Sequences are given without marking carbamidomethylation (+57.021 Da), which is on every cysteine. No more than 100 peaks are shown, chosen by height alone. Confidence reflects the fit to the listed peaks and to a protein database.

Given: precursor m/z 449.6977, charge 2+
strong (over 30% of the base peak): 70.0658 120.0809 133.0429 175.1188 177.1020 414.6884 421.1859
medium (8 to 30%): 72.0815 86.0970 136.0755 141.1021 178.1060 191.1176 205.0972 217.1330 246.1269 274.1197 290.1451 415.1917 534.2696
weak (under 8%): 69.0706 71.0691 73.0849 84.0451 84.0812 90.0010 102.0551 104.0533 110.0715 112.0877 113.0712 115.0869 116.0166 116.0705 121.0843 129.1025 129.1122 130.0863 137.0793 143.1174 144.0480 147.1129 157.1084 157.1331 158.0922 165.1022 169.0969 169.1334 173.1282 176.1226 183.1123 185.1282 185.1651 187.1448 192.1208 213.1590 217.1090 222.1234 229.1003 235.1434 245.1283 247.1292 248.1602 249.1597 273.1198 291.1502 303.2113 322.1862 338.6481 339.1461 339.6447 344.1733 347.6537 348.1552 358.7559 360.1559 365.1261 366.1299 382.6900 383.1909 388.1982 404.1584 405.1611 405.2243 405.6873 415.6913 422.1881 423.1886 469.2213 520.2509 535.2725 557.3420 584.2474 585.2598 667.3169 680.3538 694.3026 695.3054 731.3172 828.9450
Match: GFCLMDR
Confidence in the match: very strong, 98%
Modifications: only the fixed ones
Monoisotopic mass: 897.3837 Da
Mass error: -3.2 ppm
Backbone bonds with an ion: 5 of 6
Neutral mass: 897.381 Da
Peak assignments: y1 = 175.1188, y2 = 290.1451, y3 = 421.1859, y4 = 534.2696, y5 = 694.3026, y5²⁺ = 347.6537, b2 = 205.0972, b3 = 365.1261, y1-H2O = 157.1084, y1-NH3 = 158.0922, y2-NH3 = 273.1198, y3-NH3 = 404.1584, y5-H2O²⁺ = 338.6481, a2 = 177.1020, int CL-CO = 246.1269, int CL = 274.1197, int LMD = 360.1559, int CLM = 405.1611, imm. L/I = 86.0970, imm. M = 104.0533, imm. R-NH3 = 112.0877, imm. F = 120.0809, imm. R = 129.1122, imm. C(cam) = 133.0429, imm. F isotope = 121.0843, y1 isotope = 176.1226, a2 isotope = 178.1060, int CL-CO isotope = 247.1292, y2 isotope = 291.1502, y5-H2O²⁺ isotope = 339.1461, y5²⁺ isotope = 348.1552, b3 isotope = 366.1299, y3 isotope = 422.1881, y3 2nd isotope = 423.1886, y4 isotope = 535.2725, y5 isotope = 695.3054

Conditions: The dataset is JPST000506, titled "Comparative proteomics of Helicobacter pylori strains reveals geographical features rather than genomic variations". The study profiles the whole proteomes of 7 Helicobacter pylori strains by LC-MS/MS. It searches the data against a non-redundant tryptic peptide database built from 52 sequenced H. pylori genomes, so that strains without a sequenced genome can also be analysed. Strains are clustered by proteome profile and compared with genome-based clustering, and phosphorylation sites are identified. Protein digestion was performed with trypsin.